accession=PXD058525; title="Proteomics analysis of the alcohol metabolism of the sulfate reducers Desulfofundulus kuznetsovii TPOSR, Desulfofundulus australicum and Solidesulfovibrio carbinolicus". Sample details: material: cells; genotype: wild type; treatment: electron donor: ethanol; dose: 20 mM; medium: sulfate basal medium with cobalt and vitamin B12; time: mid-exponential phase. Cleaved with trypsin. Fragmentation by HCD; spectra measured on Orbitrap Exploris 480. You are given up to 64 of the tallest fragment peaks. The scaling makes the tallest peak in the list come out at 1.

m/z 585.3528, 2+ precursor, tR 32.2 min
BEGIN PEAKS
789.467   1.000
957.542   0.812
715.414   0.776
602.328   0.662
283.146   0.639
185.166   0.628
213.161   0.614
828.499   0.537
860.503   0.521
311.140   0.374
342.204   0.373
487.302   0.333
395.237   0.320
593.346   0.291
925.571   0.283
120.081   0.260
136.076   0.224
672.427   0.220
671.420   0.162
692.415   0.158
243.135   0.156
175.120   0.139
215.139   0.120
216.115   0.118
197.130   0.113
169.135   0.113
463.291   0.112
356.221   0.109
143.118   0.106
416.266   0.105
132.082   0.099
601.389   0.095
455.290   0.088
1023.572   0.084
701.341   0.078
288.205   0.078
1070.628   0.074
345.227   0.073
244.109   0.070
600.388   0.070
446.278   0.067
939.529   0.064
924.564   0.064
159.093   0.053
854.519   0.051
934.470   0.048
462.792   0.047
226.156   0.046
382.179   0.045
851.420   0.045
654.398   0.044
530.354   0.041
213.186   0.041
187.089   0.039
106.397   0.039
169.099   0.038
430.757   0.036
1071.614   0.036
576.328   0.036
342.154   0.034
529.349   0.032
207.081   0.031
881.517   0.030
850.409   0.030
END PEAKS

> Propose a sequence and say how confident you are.
  VLELLDAAVAR | confident

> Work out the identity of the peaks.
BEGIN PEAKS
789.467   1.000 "?"
957.542   0.812 "y(9)"
715.414   0.776 "y(7)"
602.328   0.662 "y(6)"
283.146   0.639 "?"
185.166   0.628 "a(2)"
213.161   0.614 "b(2)"
828.499   0.537 "y(8)"
860.503   0.521 "?"
311.140   0.374 "?"
342.204   0.373 "b(3)"
487.302   0.333 "y(5)"
395.237   0.320 "?"
593.346   0.291 "?"
925.571   0.283 "?"
120.081   0.260 "?"
136.076   0.224 "?"
672.427   0.220 "?"
671.420   0.162 "?"
692.415   0.158 "?"
243.135   0.156 "internal LE"
175.120   0.139 "y(1)"
215.139   0.120 "internal LE-CO"
216.115   0.118 "?"
197.130   0.113 "?"
169.135   0.113 "?"
463.291   0.112 "?"
356.221   0.109 "internal LEL"
143.118   0.106 "?"
416.266   0.105 "y(4)"
132.082   0.099 "?"
601.389   0.095 "?"
455.290   0.088 "b(4)"
1023.572   0.084 "?"
701.341   0.078 "?"
288.205   0.078 "?"
1070.628   0.074 "y(10)"
345.227   0.073 "y(3)"
244.109   0.070 "?"
600.388   0.070 "?"
446.278   0.067 "?"
939.529   0.064 "y(9)-H2O"
924.564   0.064 "?"
159.093   0.053 "?"
854.519   0.051 "?"
934.470   0.048 "?"
462.792   0.047 "?"
226.156   0.046 "?"
382.179   0.045 "?"
851.420   0.045 "?"
654.398   0.044 "?"
530.354   0.041 "?"
213.186   0.041 "?"
187.089   0.039 "?"
106.397   0.039 "?"
169.099   0.038 "?"
430.757   0.036 "?"
1071.614   0.036 "?"
576.328   0.036 "?"
342.154   0.034 "?"
529.349   0.032 "?"
207.081   0.031 "?"
881.517   0.030 "?"
850.409   0.030 "?"
END PEAKS
Looks chimeric with: FYAPVFTGIR (2+), giving y(2) 288.205, b(2) 311.140, b(3) 382.179, y(4) 446.278, y(5) 593.346, y(6) 692.415, y(7) 789.467, y(8) 860.503, y(9) 1023.572